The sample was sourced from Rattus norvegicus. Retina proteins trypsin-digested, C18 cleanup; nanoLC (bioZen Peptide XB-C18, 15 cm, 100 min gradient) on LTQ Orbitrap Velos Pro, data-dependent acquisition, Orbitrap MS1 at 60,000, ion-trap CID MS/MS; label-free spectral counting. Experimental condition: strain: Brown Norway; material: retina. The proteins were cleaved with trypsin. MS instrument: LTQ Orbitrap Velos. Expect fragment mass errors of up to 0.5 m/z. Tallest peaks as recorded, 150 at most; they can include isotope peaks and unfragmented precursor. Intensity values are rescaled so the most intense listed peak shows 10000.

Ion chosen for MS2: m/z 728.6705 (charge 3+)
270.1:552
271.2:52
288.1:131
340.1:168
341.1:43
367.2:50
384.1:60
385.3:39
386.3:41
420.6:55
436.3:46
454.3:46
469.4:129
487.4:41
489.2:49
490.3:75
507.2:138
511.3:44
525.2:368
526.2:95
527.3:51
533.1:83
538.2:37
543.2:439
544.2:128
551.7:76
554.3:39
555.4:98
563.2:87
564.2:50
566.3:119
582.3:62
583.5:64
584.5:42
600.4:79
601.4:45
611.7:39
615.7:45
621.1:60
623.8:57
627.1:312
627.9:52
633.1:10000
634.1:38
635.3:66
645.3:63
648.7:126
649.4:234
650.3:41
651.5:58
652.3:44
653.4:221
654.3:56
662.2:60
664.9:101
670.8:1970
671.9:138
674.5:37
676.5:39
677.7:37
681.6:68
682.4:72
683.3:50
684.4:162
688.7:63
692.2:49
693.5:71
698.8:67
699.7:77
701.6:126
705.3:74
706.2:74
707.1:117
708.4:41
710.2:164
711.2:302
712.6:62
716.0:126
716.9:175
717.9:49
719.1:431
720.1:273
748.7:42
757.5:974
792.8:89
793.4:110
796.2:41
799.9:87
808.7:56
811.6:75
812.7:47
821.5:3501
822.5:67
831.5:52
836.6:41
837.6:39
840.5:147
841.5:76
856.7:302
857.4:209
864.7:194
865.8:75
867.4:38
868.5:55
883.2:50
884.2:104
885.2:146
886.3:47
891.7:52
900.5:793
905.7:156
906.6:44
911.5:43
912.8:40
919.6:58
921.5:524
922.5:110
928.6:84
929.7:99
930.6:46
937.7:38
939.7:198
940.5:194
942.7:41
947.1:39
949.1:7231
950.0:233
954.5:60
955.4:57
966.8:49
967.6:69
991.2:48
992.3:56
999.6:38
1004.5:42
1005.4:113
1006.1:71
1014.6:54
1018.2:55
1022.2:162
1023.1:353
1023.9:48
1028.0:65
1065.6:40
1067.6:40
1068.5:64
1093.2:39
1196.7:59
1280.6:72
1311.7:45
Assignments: 757.5 = y(13)++, 821.5 = y(15)++, 856.7 = y(16)++, 900.5 = y(17)++, 949.1 = y(18)++, 633.1 = y(18)+++, 670.8 = y(19)+++, 543.2 = b(6)+, 270.1 = b(3)-H2O+, 525.2 = b(6)-H2O+, 653.4 = b(8)-H2O+, 526.2 = b(6)-H2O+ isotope, 544.2 = b(6)+ isotope, 654.3 = b(8)-H2O+ isotope
Candidate: SSLPSAGAPDAEFNPNTDHTR (prob. 0.90)
Molecular formula: C91H138N28O35 | Calculated mass: 2182.9879 Da | Error: +0.8 ppm | Share of listed intensity explained: 69% | Bonds covered: 6 of 20 | Taxon: Rattus norvegicus | Precursor neutral mass: 2182.990 Da | Order not fixed by the main ion series: G7-A8, P9-R21